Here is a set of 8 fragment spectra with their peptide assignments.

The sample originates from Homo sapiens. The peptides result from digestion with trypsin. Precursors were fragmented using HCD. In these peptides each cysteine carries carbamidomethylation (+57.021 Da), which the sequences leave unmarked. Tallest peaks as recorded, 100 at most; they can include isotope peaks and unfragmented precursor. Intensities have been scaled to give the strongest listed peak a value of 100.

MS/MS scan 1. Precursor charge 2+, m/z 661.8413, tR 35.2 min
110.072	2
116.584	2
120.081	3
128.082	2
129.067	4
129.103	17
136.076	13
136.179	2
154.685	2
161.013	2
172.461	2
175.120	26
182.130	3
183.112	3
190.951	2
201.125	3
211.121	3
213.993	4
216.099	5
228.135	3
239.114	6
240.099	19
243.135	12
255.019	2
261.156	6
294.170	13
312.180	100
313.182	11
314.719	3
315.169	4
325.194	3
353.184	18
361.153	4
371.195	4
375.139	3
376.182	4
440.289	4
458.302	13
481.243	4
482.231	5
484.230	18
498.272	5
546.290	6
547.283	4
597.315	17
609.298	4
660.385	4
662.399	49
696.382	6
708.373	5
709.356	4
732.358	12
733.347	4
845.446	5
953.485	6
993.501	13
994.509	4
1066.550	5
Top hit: QQLEQVLGDHR
Confidence in the match: 90%
Mass error: -4.4 ppm | Protein match: Spindle and centriole-associated protein 1 (SPICE1, Q8N0Z3)
Annotation:
mz,ion
175.120,y1
312.180,y2
484.230,y4
597.315,y5
696.382,y6
953.485,y8
294.170,y2-H2O
239.114,b2-H2O
240.099,b2-NH3
353.184,b3-NH3
481.243,b4-H2O
482.231,b4-NH3
609.298,b5-H2O
708.373,b6-H2O
709.356,b6-NH3
993.501,b9-H2O
228.135,int. QV
243.135,int. LE
371.195,int. QLE
110.072,Imm-H
313.182,y2 13C
994.509,b9-H2O 13C

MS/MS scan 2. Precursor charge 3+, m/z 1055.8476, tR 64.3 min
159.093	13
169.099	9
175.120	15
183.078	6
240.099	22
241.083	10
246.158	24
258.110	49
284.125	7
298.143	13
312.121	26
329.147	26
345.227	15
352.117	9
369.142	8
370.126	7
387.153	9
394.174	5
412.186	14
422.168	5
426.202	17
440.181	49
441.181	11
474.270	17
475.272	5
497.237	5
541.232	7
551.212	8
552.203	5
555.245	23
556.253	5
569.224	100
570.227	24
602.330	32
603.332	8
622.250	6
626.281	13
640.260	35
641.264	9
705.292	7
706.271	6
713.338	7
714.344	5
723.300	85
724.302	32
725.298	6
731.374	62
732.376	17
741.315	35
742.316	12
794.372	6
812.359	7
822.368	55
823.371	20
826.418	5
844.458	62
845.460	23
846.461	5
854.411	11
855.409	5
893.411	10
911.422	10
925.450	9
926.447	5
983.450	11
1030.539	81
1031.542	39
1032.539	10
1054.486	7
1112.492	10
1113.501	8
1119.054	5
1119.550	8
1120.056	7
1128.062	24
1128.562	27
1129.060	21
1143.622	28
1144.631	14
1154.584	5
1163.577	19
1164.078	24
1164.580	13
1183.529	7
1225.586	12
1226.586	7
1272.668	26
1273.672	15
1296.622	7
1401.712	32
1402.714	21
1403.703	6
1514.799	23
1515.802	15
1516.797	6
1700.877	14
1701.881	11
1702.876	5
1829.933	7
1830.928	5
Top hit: [Gln->pyro-Glu]-QAEQEATVAPAEQEWLEELWLEQEVAR
Confidence in the match: 99%
Mass error: +8.6 ppm | Protein match: Putative ciliary rootlet coiled-coil protein-like 1 protein (CROCCP2, Q86T23)
Annotation:
mz,ion
175.120,y1
246.158,y2
345.227,y3
474.270,y4
602.330,y5
731.374,y6
844.458,y7
1030.539,y8
1143.622,y9
1272.668,y10
1401.712,y11
1514.799,y12
1700.877,y13
1829.933,y14
1128.062,y18^2
1163.577,y19^2
183.078,b2
312.121,b3
440.181,b4
569.224,b5
640.260,b6
741.315,b7
911.422,b9
1119.054,y18-H2O^2
1119.550,y18-NH3^2
1154.584,y19-H2O^2
422.168,b4-H2O
551.212,b5-H2O
552.203,b5-NH3
622.250,b6-H2O
723.300,b7-H2O
822.368,b8-H2O
893.411,b9-H2O
284.125,a3
412.186,a4
541.232,a5
169.099,int. AP
240.099,int. EQ-H2O
258.110,int. EQ
298.143,int. PAE
329.147,int. AEQ
369.142,int. EQE-H2O
387.153,int. EQE
426.202,int. PAEQ
555.245,int. PAEQE
159.093,Imm-W
441.181,b4 13C
475.272,y4 13C
556.253,int. PAEQE 13C
570.227,b5 13C
603.332,y5 13C
641.264,b6 13C
724.302,b7-H2O 13C
732.376,y6 13C
742.316,b7 13C
823.371,b8-H2O 13C
845.460,y7 13C
846.461,y7 13C2
1031.542,y8 13C
1032.539,y8 13C2
1120.056,y18-NH3^2 13C
1128.562,y18^2 13C
1129.060,y18^2 13C2
1144.631,y9 13C
1164.078,y19^2 13C
1164.580,y19^2 13C2
1273.672,y10 13C
1402.714,y11 13C
1515.802,y12 13C
1516.797,y12 13C2
1701.881,y13 13C
1702.876,y13 13C2
1830.928,y14 13C

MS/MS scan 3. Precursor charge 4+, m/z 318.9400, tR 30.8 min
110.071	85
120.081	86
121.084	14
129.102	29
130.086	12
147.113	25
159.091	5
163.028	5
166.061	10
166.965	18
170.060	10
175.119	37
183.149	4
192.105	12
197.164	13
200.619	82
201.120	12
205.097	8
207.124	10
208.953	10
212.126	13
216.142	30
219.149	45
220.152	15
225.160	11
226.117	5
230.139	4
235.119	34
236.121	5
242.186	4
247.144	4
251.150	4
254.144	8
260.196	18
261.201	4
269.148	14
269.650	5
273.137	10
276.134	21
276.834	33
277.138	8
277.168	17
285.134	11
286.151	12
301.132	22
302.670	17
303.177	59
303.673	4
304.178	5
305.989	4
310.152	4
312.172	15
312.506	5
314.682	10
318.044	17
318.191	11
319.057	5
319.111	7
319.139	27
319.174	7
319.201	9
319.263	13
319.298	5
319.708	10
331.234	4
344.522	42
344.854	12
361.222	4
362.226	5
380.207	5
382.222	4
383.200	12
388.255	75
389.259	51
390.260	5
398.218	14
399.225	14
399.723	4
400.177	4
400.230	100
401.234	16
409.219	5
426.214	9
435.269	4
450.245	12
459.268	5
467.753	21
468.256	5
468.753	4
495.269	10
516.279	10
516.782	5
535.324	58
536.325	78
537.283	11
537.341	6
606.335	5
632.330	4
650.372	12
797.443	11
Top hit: KLPHFLHPQR
Confidence in the match: 99%
Mass error: +4.5 ppm | Protein match: Protein mab-21-like 4 (MAB21L4, Q08AI8)
Annotation:
mz,ion
175.119,y1
303.177,y2
400.230,y3
200.619,y3^2
537.283,y4
269.148,y4^2
650.372,y5
797.443,y6
399.225,y6^2
467.753,y7^2
312.172,y7^3
516.279,y8^2
344.522,y8^3
242.186,b2
286.151,y2-NH3
382.222,y3-H2O
383.200,y3-NH3
192.105,y3-NH3^2
225.160,b2-NH3
459.268,b4-NH3
230.139,b4-NH3^2
606.335,b5-NH3
314.682,p-NH3^4
207.124,int. PH-CO
226.117,int. PQ
235.119,int. PH
251.150,int. LH
285.134,int. HF
398.218,int. HFL
495.269,int. LPHF
632.330,int. PHFLH
110.071,Imm-H
120.081,Imm-F
121.084,Imm-F 13C
201.120,y3^2 13C
236.121,int. PH 13C
269.650,y4^2 13C
304.178,y2 13C
312.506,y7^3 13C
344.854,y8^3 13C
399.723,y6^2 13C
401.234,y3 13C
468.256,y7^2 13C
516.782,y8^2 13C

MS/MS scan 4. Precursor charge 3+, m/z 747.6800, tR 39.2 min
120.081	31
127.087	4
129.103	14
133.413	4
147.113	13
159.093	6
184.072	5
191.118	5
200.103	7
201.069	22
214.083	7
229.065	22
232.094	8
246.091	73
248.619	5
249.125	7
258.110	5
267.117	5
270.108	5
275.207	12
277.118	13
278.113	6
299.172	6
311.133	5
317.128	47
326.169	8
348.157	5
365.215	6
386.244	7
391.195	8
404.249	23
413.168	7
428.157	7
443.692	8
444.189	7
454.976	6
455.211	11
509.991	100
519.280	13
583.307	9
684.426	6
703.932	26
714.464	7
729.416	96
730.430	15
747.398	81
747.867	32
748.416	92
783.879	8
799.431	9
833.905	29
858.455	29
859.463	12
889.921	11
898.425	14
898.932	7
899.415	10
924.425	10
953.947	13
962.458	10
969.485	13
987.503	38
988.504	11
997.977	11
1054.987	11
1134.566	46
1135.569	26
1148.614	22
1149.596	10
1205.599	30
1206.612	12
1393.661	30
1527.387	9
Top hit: MNAQETATGMAFEEPIDEKK picked at isotope +1
Confidence in the match: 90%
Protein match: 17S U2 SnRNP complex component HTATSF1 (HTATSF1, O43719)
Annotation:
mz,ion
147.113,y1
275.207,y2
404.249,y3
519.280,y4
729.416,y6
365.215,y6^2
858.455,y7
987.503,y8
1134.566,y9
1205.599,y10
1393.661,y12
833.905,y15^2
898.425,y16^2
962.458,y17^2
997.977,y18^2
1054.987,y19^2
246.091,b2
317.128,b3
129.103,y1-H2O
386.244,y3-H2O
969.485,y8-H2O
889.921,y16-NH3^2
953.947,y17-NH3^2
229.065,b2-NH3
428.157,b4-NH3
200.103,int. AQ
249.125,int. FE-CO
258.110,int. QE
277.118,int. FE
326.169,int. PID
348.157,int. AFE
455.211,int. EPID
583.307,int. PIDEK
120.081,Imm-F
859.463,y7 13C
898.932,y16^2 13C
988.504,y8 13C
1135.569,y9 13C
1206.612,y10 13C

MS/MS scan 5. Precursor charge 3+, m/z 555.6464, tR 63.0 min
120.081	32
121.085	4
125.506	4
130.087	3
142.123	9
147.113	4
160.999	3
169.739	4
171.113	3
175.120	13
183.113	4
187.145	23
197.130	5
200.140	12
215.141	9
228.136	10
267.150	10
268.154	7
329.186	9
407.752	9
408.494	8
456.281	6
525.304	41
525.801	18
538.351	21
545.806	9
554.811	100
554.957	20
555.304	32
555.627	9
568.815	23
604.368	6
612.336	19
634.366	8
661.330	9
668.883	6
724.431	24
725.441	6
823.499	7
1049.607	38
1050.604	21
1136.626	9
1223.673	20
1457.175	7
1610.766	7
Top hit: LTNLSSPEVWHLLR
Confidence in the match: 99%
Mass error: +7.7 ppm | Protein match: DNA repair protein XRCC3 (XRCC3, O43542)
Annotation:
mz,ion
175.120,y1
538.351,y4
724.431,y5
823.499,y6
1049.607,y8
525.304,y8^2
1136.626,y9
568.815,y9^2
1223.673,y10
612.336,y10^2
668.883,y11^2
215.141,b2
329.186,b3
197.130,b2-H2O
187.145,a2
200.140,int. NL-CO
228.136,int. NL
525.801,y8^2 13C
725.441,y5 13C
1050.604,y8 13C

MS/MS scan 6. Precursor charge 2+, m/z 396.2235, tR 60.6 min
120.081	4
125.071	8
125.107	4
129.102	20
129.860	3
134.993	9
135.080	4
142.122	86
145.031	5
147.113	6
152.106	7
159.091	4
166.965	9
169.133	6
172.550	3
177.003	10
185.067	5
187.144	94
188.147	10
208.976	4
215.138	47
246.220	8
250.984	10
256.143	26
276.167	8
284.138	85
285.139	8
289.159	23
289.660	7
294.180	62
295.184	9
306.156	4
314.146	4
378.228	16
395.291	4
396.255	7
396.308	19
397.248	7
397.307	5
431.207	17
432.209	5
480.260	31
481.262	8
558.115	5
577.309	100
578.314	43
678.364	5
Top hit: ITPWFK
Confidence in the match: 99%
Mass error: -6.7 ppm | Protein match: Isopentenyl-diphosphate Delta-isomerase 1 (IDI1, Q13907)
Annotation:
mz,ion
147.113,y1
294.180,y2
480.260,y3
577.309,y4
289.159,y4^2
678.364,y5
215.138,b2
129.102,y1-H2O
276.167,y2-H2O
187.144,a2
256.143,int. PW-CO
284.138,int. PW
431.207,int. PWF
120.081,Imm-F
159.091,Imm-W
188.147,a2 13C
285.139,int. PW 13C
289.660,y4^2 13C
295.184,y2 13C
432.209,int. PWF 13C
481.262,y3 13C
578.314,y4 13C

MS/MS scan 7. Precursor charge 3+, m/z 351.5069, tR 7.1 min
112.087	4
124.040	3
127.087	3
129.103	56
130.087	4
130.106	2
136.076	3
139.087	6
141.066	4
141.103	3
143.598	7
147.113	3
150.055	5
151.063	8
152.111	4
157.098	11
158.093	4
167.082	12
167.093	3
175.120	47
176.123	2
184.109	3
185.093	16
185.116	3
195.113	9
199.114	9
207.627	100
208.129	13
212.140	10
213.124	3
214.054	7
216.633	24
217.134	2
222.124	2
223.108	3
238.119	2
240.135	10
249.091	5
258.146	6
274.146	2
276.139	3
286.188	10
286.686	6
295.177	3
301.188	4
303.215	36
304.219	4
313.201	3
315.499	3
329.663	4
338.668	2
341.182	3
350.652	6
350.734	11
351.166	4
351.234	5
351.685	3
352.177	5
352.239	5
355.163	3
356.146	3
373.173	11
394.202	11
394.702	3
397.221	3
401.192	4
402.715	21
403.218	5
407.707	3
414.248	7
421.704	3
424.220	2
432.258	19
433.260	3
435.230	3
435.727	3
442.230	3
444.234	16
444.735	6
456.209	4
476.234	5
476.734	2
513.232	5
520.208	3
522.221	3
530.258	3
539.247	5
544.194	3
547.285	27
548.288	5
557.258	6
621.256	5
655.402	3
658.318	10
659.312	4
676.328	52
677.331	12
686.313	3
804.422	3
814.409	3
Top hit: TM[Oxidation]KEDEKR
Confidence in the match: 99%
Mass error: +2.0 ppm | Protein match: Apoptosis-inducing factor 1, mitochondrial (AIFM1, O95831)
Annotation:
mz,ion
175.120,y1
303.215,y2
152.111,y2^2
432.258,y3
216.633,y3^2
547.285,y4
274.146,y4^2
676.328,y5
338.668,y5^2
804.422,y6
402.715,y6^2
476.234,y7^2
249.091,b2
621.256,b5
158.093,y1-NH3
286.188,y2-NH3
143.598,y2-NH3^2
414.248,y3-H2O
207.627,y3-H2O^2
530.258,y4-NH3
658.318,y5-H2O
329.663,y5-H2O^2
394.202,y6-NH3^2
444.234,y7-CH4SO^2
185.093,b2-CH4SO
442.230,b4-CH4SO
557.258,b5-CH4SO
240.135,int. KE-H2O
258.146,int. KE
276.139,int. M[Oxidation]K
355.163,int. KED-H2O
373.173,int. KED
520.208,int. M[Oxidation]KED
112.087,Imm-R-NH3
176.123,y1 13C
208.129,y3-H2O^2 13C
217.134,y3^2 13C
304.219,y2 13C
394.702,y6-NH3^2 13C
403.218,y6^2 13C
433.260,y3 13C
444.735,y7-CH4SO^2 13C
476.734,y7^2 13C
548.288,y4 13C
677.331,y5 13C

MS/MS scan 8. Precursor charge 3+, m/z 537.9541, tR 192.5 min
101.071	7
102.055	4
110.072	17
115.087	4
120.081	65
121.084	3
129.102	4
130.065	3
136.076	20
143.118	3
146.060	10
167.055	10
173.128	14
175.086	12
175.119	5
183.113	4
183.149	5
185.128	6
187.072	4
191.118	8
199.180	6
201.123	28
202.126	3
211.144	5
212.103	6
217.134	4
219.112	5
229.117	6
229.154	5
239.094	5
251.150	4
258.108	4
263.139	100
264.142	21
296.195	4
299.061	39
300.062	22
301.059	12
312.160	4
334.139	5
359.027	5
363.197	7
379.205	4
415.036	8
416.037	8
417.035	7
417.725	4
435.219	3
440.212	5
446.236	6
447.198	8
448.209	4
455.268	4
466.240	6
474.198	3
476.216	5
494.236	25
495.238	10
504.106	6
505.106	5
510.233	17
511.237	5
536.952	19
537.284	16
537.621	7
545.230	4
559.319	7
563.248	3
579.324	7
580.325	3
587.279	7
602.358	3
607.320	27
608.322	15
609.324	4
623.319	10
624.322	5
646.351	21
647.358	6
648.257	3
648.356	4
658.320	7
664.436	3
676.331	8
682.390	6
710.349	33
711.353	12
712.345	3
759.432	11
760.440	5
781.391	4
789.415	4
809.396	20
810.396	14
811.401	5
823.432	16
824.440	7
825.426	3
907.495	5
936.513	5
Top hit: FADAASLLLSLM[Oxidation]TSR
Confidence in the match: 99%
Mass error: +4.1 ppm | Protein match: Nuclear pore complex protein Nup85 (NUP85, Q9BW27)
Annotation:
mz,ion
175.119,y1
363.197,y3
510.233,y4
623.319,y5
312.160,y5^2
710.349,y6
823.432,y7
936.513,y8
219.112,b2
334.139,b3
476.216,b5
563.248,b6
676.331,b7
789.415,b8
446.236,y4-CH4SO
559.319,y5-CH4SO
646.351,y6-CH4SO
759.432,y7-CH4SO
545.230,b6-H2O
658.320,b7-H2O
191.118,a2
258.108,int. ADA
120.081,Imm-F
121.084,Imm-F 13C
511.237,y4 13C
624.322,y5 13C
647.358,y6-CH4SO 13C
648.356,y6-CH4SO 13C2
711.353,y6 13C
760.440,y7-CH4SO 13C
824.440,y7 13C